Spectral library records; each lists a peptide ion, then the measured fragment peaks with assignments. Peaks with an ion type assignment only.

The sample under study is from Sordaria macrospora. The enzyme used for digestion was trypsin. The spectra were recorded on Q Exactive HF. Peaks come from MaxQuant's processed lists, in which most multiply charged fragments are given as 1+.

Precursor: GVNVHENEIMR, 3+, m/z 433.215
(110.07 268) imm(H);
(129.10 1000) a(2);
(157.10 135) b(2);
(175.12 191) y(1);
(237.13 45) VH internal;
(267.11 57) HE internal;
(306.16 89) y(2);
(351.18 52) NVH internal;
(419.25 75) y(3);
(548.28 47) y(4);
(662.33 167) y(5);
(791.37 352) y(6);
(928.43 891) y(7);
(1027.50 47) y(8);
(1124.52 55) y(9)-NH3
Match confidence: 99%

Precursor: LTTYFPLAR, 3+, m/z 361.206
(86.10 242) imm(L/I);
(112.09 30) imm(R-NH3);
(120.08 1000) imm(F);
(136.08 152) imm(Y);
(158.09 39) y(1)-NH3;
(175.12 256) y(1);
(183.15 89) PL-CO internal;
(187.14 47) a(2);
(197.13 91) b(2)-H2O;
(211.14 49) PL internal;
(215.14 54) b(2);
(228.65 215) y(4) 2+;
(229.13 58) y(2)-NH3;
(237.12 126) TY-CO internal;
(246.16 234) y(2);
(265.12 45) TY internal;
(298.18 266) b(3)-H2O;
(359.24 344) y(3);
(439.27 53) y(4)-NH3;
(456.29 639) y(4);
(461.24 36) b(4)-H2O;
(603.36 54) y(5)
Match confidence: 99%